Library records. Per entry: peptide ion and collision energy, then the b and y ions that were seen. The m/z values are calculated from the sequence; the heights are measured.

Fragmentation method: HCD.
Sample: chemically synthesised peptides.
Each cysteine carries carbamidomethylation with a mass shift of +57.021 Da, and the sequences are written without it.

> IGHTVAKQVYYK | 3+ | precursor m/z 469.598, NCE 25
• 647.351 <999> y11++
• 618.840 <260> y10++
• 550.311 <240> y9++
• 572.308 <190> y4+
• 700.366 <180> y5+
• 473.239 <150> y3+
• 579.325 <130> b6+
• 147.113 <110> y1+
• 310.176 <110> y2+
• 308.172 <90> b3+
• 418.243 <80> b8++
• 499.787 <70> y8++
• 707.420 <70> b7+
• 171.113 <60> b2+
• 450.253 <60> y7++
• 467.777 <60> b9++
• 508.288 <60> b5+
• 549.309 <60> b10++
• 350.687 <50> y5++
• 354.214 <50> b7++
• 899.499 <50> y7+
• 414.734 <40> y6++
• 630.840 <40> b11++
• 998.567 <40> y8+
• 1099.615 <40> y9+
• 828.461 <30> y6+

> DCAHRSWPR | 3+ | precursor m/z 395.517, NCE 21
• 455.244 <999> y7++
• 419.725 <300> y6++
• 351.196 <110> y5++
• 276.065 <100> b2+
• 535.259 <90> y8++
• 272.172 <50> y2+
• 545.283 <40> y4+
• 320.635 <30> b5++
• 457.190 <30> b7++
• 364.151 <20> b6++
• 458.251 <20> y3+
• 484.161 <20> b4+

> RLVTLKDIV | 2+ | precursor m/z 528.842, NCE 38
• 413.761 <999> b7++
• 826.515 <709> b7+
• 583.393 <519> b5+
• 470.309 <390> b4+
• 711.488 <350> b6+
• 231.170 <90> y2+
• 369.261 <80> b3+
• 118.086 <50> y1+
• 270.192 <20> b2+
• 356.247 <10> b6++

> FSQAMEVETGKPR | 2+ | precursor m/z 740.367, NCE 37
• 1046.530 <999> y9+
• 915.489 <819> y8+
• 1117.567 <699> y10+
• 786.447 <629> y7+
• 272.172 <490> y2+
• 687.378 <490> y6+
• 558.336 <460> y5+
• 457.288 <140> y4+
• 175.119 <130> y1+
• 363.166 <130> b3+
• 434.203 <110> b4+
• 235.108 <50> b2+
• 400.267 <30> y3+
• 1245.626 <30> y11+
• 1332.658 <30> y12+